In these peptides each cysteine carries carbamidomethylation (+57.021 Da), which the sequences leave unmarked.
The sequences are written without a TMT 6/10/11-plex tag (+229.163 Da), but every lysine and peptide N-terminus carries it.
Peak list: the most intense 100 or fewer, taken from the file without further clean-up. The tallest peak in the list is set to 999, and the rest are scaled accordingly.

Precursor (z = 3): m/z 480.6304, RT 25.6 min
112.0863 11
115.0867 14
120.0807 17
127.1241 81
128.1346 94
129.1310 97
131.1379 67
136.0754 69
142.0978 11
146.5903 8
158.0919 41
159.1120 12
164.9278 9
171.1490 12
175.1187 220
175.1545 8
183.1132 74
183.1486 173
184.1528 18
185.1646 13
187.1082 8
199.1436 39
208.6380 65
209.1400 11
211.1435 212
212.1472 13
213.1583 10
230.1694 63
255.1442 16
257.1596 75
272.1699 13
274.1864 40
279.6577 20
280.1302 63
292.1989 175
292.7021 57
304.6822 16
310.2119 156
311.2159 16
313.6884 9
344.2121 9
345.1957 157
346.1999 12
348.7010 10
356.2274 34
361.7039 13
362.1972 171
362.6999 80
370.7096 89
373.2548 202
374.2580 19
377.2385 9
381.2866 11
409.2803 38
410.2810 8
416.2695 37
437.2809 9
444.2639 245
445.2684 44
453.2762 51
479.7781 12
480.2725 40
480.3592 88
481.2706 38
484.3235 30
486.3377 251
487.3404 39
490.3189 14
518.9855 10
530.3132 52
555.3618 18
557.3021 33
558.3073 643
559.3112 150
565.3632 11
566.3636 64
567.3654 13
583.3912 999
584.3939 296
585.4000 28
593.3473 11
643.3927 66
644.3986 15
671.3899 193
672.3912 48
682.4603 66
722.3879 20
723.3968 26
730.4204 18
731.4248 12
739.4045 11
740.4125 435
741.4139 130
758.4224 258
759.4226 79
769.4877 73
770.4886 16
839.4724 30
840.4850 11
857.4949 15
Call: DVNLSVPLVVR (confidence 0.99)
PTMs: only the fixed ones
Elemental formula: C62[13C]4H115N16[15N]O18
Monoisotopic mass: 1438.8711 Da
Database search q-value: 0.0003
Protein's organism: Qipengyuania flava
Ions assigned:
y1: 175.1187
y2: 274.1864
y3: 373.2548
y4: 486.3377
y5: 583.3912
y5 2+: 292.1989
y6: 682.4603
y7: 769.4877
b1: 345.1957
b2: 444.2639
b3: 558.3073
b4: 671.3899
b5: 758.4224
b6: 857.4949
y1-NH3: 158.0919
y2-NH3: 257.1596
y3-NH3: 356.2274
y5-NH3: 566.3636
b5-H2O: 740.4125
b6-H2O: 839.4724
a2: 416.2695
a3: 530.3132
a4: 643.3927
SV-CO internal: 159.1120
VV-CO internal: 171.1490
PL-CO internal: 183.1486
LV-CO internal: 185.1646
SV internal: 187.1082
VV internal: 199.1436
PL internal: 211.1435
LV internal: 213.1583
VPL internal: 310.2119
VPLV internal: 409.2803
R-NH3 immonium: 112.0863
tag ion: 230.1694
tag reporter: 127.1241
tag reporter: 128.1346
tag reporter: 129.1310
tag reporter: 131.1379
PL-CO internal isotope: 184.1528
PL internal isotope: 212.1472
y5 2+ isotope: 292.7021
VPL internal isotope: 311.2159
b1 isotope: 346.1999
y3 isotope: 374.2580
VPLV internal isotope: 410.2810
b2 isotope: 445.2684
y4 isotope: 487.3404
b3 isotope: 559.3112
y5-NH3 isotope: 567.3654
y5 isotope: 584.3939
y5 2nd isotope: 585.4000
a4 isotope: 644.3986
b4 isotope: 672.3912
b5-H2O isotope: 741.4139
b5 isotope: 759.4226
y7 isotope: 770.4886

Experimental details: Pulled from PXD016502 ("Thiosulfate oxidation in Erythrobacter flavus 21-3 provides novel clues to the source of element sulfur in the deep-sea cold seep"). The biological source of the sample is Qipengyuania flava. Experimental condition: strain: 21-3; genome: CP032228; material: cells; genotype: wild type; medium: 2216E marine broth in artificial seawater. Cleavage enzyme: trypsin. Instrument = Q Exactive Plus; fragmentation = HCD.